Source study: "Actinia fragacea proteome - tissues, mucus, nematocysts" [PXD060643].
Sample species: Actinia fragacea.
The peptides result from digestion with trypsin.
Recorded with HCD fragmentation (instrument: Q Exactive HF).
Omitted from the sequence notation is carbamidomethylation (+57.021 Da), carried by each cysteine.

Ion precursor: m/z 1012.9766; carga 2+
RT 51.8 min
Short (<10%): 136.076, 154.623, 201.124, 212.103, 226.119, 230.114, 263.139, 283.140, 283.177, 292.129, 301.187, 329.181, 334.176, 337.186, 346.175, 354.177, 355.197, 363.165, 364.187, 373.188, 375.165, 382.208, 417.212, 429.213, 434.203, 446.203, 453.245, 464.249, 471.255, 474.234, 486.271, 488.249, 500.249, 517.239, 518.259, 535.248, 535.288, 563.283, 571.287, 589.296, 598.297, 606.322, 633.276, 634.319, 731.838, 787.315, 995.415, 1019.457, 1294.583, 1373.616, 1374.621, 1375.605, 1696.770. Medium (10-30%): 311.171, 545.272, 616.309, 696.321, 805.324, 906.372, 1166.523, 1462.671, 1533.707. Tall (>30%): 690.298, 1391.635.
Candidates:
1) GATVYAAPQFITDGSGGPCR [99%]
Calculated mass: 2023.9422 Da | Explained intensity: 81% | Bond coverage: 12 of 19 | From protein: Uncharacterized protein LOC116301395 (LOC116301395, A0A6P8IID8) | Residues: 228-247 | Observed mass: 2023.939 Da
Peak assignments: 1391.64 is y(13); 690.30 is y(7); 1462.67 is y(14); 545.27 is b(6)-H2O; 906.37 is y(9); 1533.71 is y(15); 805.32 is y(8); 311.17 is b(4)-H2O; 696.32 is y(13)^2; 616.31 is b(7)-H2O; 1166.52 is y(11); 230.11 is b(3); 212.10 is b(3)-H2O; 1696.77 is y(16); 1019.46 is y(10); 474.23 is b(5)-H2O; 373.19 is int. PQF; 563.28 is b(6); 226.12 is int. PQ; 329.18 is b(4); 1374.62 is y(13)-NH3; 1294.58 is y(12); 634.32 is b(7); 606.32 is a(7); 334.18 is int. VYA; 136.08 is imm Y; 731.84 is y(14)^2; 1373.62 is y(13)-H2O; 633.28 is y(6); 787.32 is y(8)-H2O; 301.19 is a(4); 263.14 is int. VY; 486.27 is int. PQFI; 535.29 is a(6); 201.12 is int. TV; 346.18 is int. TVY-H2O; 364.19 is int. TVY